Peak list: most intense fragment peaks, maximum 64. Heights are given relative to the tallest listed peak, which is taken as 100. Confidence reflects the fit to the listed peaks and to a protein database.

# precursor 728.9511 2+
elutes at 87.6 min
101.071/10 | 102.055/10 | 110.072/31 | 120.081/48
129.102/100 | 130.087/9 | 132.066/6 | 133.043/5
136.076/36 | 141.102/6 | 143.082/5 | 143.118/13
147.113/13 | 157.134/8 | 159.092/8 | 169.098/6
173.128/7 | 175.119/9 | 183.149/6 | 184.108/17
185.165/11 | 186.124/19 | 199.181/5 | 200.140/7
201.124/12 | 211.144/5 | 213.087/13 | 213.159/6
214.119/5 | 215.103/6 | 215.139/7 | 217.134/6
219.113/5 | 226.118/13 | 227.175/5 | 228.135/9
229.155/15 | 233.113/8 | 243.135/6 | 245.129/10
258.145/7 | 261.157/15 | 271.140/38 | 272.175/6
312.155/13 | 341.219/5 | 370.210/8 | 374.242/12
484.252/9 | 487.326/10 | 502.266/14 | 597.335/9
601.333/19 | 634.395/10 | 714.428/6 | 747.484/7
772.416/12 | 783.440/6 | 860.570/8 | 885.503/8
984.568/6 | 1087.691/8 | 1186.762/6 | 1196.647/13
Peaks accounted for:
  147.113 y1 +K
  261.157 y2 +N
  374.242 y3 +L
  487.326 y4 +L
  634.395 y5 +F
  747.484 y6 +I
  860.570 y7 +L
  1087.691 y9 +NL
  1186.762 y10 +V
  271.140 b2 +[Carbamidomethyl]-VN
  370.210 b3 +V
  484.252 b4 +N
  597.335 b5 +L
  130.087 y1-NH3
  129.102 a1
  341.219 internal NLL
  120.081 F immonium
Assignment: [Carbamidomethyl]-VNVNLLIFLLNK - 0.70
Observed mass: 1455.888 Da

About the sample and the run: Species listed for the study: Homo sapiens and Mus musculus. Sample conditions: strain: 4T1 (breast cancer cell line); material: exosomes from cell culture supernatant; extract: sequential ultracentrifugation, tryptic digest. The peptides come from proteins digested with trypsin. Peptides were fragmented with HCD.